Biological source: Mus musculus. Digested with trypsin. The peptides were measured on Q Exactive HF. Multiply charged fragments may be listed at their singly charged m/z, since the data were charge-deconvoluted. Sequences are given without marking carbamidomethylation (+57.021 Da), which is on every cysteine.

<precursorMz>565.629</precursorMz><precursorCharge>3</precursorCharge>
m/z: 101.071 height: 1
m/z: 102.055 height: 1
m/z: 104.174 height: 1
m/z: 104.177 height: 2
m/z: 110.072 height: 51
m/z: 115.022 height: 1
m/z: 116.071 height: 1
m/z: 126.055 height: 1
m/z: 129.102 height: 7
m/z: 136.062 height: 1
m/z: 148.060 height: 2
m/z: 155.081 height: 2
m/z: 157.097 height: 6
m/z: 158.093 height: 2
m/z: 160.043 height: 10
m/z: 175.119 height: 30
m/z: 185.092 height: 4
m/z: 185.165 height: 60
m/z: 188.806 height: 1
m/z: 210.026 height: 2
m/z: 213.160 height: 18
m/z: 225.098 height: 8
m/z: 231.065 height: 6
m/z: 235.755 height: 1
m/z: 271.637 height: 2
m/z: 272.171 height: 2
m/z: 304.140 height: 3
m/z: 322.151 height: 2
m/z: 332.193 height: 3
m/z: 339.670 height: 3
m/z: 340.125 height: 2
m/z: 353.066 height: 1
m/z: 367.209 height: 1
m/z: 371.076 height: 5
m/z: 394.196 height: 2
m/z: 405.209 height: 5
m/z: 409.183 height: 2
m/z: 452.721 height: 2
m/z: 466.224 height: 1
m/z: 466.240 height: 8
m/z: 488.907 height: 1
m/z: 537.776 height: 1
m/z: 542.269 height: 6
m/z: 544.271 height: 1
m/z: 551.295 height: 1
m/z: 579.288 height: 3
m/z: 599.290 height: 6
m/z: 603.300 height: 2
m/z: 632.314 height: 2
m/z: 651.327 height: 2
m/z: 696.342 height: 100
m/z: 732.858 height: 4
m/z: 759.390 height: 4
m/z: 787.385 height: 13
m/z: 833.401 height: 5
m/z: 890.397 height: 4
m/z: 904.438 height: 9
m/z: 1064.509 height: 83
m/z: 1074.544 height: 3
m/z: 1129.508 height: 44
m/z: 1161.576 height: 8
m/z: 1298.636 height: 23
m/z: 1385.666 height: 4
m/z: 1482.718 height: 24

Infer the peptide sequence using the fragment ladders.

A neutral mass of 1693.865 Da follows from the precursor at m/z 565.629 with charge 3+.

y ladder from the C-terminus, baseline water + proton = 19.018:
y1 175.119: +156.101 = R
y3 405.209: +230.090 = a gap that could be E + T, or M + V
y4 542.269: +137.060 = H
y5 599.290: +57.021 = G
y6 696.342: +97.052 = P
y7 833.401: +137.059 = H
y8 904.438: +71.037 = A
y10 1074.544: +170.106 = a gap that could be A + V, or G + L/I
y11 1161.576: +87.032 = S
y12 1298.636: +137.060 = H
y13 1385.666: +87.030 = S
y14 1482.718: +97.052 = P
Delta mass, final y ion to intact peptide (MH+): 212.15 = a gap that could be L/I + V

The steps fix [gap 212.15]PSHS[gap 170.106]AHPGH[gap 230.090]R, where a mass stands for residues that they leave open.

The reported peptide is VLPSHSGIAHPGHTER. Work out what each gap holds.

212.15: VL, 212.152 by calculation
170.106: GI, 170.106 by calculation
230.090: TE, 230.090 by calculation
The whole peptide comes to 1693.865 Da, against 1693.865 measured.

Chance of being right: 0.99
Identified fragments: 175.119 = y1, 405.209 = y3, 542.269 = y4, 271.637 = y4^2, 599.290 = y5, 696.342 = y6, 833.401 = y7, 904.438 = y8, 452.721 = y8^2, 1074.544 = y10, 537.776 = y10^2, 1161.576 = y11, 1298.636 = y12, 1385.666 = y13, 1482.718 = y14, 213.160 = b2, 158.093 = y1-17, 339.670 = y6-18^2, 732.858 = y14-18^2, 185.165 = a2, 155.081 = internal-PG, 157.097 = internal-PS-28, 185.092 = internal-PS, 225.098 = internal-SH, 304.140 = internal-PSH-18, 322.151 = internal-PSH, 409.183 = internal-PSHS, 579.288 = internal-PSHSGI, 102.055 = immonium E, 110.072 = immonium H